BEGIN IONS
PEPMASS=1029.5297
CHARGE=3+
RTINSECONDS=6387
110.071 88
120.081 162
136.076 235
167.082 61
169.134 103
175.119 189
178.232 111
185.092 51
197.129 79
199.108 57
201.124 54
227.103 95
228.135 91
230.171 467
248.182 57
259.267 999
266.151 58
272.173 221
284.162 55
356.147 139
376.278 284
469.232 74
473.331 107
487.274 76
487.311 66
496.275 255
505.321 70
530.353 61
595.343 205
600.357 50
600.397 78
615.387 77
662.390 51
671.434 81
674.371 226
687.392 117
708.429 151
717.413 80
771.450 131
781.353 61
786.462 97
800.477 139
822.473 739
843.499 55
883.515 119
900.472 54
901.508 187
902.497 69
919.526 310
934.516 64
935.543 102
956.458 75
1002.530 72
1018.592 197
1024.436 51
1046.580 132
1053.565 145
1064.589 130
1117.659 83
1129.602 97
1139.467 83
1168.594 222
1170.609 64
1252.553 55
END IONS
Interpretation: [TMT6plex]-SGILAETYPSVFVIQLDQDENSFER - strong
Elemental formula: C135[13C]4H213N32[15N]O46
Backbone bonds with an ion: 10 of 24
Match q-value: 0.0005
Organism: Bacillus subtilis
Measured neutral mass: 3085.567 Da
Order taken from the database: S1-I3, T7-Y8, P9-Q15, Q18-D19, E20-E24
Fragment annotation: 175.119 y1+, 781.353 y6+, 1024.436 y8+, 1139.467 y9+, 1252.553 y10+, 487.311 b3+, 600.397 b4+, 671.434 b5+, 800.477 b6+, 1064.589 b8+, 883.515 b7-H2O+, 1046.580 b8-H2O+, 120.081 imm(F), 136.076 imm(Y), 230.171 intact tag
Probable second peptide in the scan: [TMT6plex]-GAEISVDEVAEM[Oxidation]LNTINYEVVSTLSR, charge 3, m/z 1028.86; its peaks: 487.274 b3+, 600.357 b4+, 662.390 y6+, 687.392 b5+, 786.462 b6+, 1053.565 y9+, 1129.602 b9+

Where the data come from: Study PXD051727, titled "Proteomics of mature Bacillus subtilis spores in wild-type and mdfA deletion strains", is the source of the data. This sample is of Bacillus subtilis PY79 origin. The sample: strain: PY79; material: mature spores; extract: high pH reversed-phase peptide fraction; fraction: 3. Digested with trypsin. Analysis was carried out on Orbitrap Fusion.